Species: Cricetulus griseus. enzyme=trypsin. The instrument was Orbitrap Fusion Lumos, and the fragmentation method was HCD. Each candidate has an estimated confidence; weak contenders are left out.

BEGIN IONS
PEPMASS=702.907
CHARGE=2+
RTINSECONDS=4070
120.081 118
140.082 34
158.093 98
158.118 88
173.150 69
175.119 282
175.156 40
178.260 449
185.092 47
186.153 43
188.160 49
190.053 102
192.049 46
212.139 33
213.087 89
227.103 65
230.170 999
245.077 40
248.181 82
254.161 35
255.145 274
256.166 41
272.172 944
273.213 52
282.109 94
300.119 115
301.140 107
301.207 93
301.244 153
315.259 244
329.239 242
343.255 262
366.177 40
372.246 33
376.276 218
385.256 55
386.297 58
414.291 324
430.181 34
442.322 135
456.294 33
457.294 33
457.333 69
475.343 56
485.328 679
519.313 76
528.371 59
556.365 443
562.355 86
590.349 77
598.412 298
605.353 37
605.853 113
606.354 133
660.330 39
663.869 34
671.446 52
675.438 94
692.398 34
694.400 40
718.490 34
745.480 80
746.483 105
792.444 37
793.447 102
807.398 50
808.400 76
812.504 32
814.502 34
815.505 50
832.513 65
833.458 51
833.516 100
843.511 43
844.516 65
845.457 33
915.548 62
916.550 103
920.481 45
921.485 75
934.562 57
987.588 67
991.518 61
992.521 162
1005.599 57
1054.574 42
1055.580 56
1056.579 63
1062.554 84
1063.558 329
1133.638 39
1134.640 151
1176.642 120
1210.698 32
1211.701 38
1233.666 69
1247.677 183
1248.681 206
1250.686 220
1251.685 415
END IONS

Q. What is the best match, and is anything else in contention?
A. {"[TMT6plex]-LAALFSTAEPR": "99%"}

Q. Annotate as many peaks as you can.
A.
120.081: immonium F
158.093: y1-NH3
175.119: y1
230.170: whole tag
254.161: y2-H2O
255.145: y2-NH3
256.166: int(AAL)
272.172: y2
315.259: a1
343.255: b1
386.297: a2
414.291: b2
457.333: a3
485.328: b3
598.412: b4
660.330: y6
745.480: b5
807.398: y7
814.502: b6-H2O
832.513: b6
915.548: b7-H2O
920.481: y8
991.518: y9
1062.554: y10
1133.638: b9

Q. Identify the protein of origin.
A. RNA-binding protein 34 (Rbm34, A0A9J7GYA2), residues 54 to 64; it is shared, with other genes numbering 2.

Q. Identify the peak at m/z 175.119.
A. m/z: 175.119 | Ion: y1 | Description: the last residue (R), charge 1+

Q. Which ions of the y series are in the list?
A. y1, y2, y6, y7, y8, y9 and y10.

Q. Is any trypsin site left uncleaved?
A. There are none.